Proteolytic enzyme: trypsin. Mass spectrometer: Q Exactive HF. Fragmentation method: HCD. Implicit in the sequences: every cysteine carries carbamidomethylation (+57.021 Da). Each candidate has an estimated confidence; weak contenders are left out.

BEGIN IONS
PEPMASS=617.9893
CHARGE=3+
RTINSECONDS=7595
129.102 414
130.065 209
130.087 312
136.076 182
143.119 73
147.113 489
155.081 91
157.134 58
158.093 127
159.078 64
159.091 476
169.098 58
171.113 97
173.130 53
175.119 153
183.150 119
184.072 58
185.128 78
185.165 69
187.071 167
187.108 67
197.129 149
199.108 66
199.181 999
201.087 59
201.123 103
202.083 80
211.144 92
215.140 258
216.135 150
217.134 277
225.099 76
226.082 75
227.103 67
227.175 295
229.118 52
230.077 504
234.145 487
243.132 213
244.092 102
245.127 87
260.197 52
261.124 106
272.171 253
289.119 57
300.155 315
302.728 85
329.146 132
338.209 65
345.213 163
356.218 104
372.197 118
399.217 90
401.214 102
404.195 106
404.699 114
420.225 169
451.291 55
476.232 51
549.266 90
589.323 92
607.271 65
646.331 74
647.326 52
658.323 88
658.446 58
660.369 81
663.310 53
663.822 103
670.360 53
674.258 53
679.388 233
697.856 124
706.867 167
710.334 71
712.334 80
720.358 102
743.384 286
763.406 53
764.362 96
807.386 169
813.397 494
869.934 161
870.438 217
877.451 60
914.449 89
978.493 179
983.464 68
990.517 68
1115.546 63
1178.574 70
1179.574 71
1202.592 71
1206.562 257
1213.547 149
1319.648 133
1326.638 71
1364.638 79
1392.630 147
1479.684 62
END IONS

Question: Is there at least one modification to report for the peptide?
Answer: No, nothing to report.

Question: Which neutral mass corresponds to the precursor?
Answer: 1850.946 Da = 3 × (m/z − 1.00728).

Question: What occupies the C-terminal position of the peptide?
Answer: Residue: lysine (K).

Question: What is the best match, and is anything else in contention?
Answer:
- ILGELLTERDYEWSK [firm, 99%]

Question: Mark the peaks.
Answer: y1-H2O 129.102, y1-NH3 130.087, imm Y 136.076, y1 147.113, imm W 159.091, a2 199.181, y2-H2O 216.135, b2 227.175, y2 234.145, internal LGE 300.155, internal ELL-H2O 338.209, internal ELL 356.218, y3 420.225, y4 549.266, y9 2+ 607.271, y10 2+ 663.822, y5 712.334, y11 2+ 720.358, y13 2+ 813.397, y14 2+ 869.934, y14 2+ 13C 870.438, y7 983.464, y9 1213.547, y10 1326.638

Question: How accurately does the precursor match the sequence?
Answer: The error is +2.5 ppm relative to the theoretical m/z of 617.9878.

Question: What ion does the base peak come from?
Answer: It is a2 at m/z 199.181: the first 2 residues (IL), charge 1+, minus CO.

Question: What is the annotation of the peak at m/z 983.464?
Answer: m/z 983.464 is labelled y7, which refers to the last 7 residues (RDYEWSK), charge 1+.